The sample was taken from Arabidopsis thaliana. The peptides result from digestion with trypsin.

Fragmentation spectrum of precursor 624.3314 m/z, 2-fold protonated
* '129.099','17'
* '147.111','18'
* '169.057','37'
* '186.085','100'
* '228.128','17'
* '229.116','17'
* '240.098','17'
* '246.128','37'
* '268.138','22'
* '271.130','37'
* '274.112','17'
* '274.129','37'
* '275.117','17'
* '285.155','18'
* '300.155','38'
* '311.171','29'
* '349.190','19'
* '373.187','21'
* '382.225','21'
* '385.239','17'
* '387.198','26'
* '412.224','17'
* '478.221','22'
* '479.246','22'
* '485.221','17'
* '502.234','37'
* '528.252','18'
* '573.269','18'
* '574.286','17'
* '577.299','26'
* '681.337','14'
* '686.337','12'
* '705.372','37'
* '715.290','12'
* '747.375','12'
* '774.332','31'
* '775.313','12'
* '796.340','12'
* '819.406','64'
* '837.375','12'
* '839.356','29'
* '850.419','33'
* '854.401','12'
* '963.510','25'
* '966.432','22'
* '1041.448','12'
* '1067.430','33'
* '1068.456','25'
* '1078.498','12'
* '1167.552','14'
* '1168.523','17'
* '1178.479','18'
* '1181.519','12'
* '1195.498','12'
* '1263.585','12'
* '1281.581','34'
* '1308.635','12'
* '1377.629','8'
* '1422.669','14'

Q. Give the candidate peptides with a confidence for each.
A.
* GQVLC[Carbamidomethyl]IVEAMK [99%]

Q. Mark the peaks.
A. 147.111 y1, 186.085 b2, 285.155 b3, 349.190 y3, 577.299 y5, 850.419 y7, 963.510 y8

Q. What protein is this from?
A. Biotin carboxyl carrier protein of acetyl-CoA carboxylase 1, chloroplastic (BCCP1, Q42533), residues 235 to 245; the same sequence is also encoded elsewhere (other genes: 2).

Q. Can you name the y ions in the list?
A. y1, y3, y5, y7 and y8.

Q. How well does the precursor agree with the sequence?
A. The computed m/z is 624.3280; the error is therefore +5.5 ppm.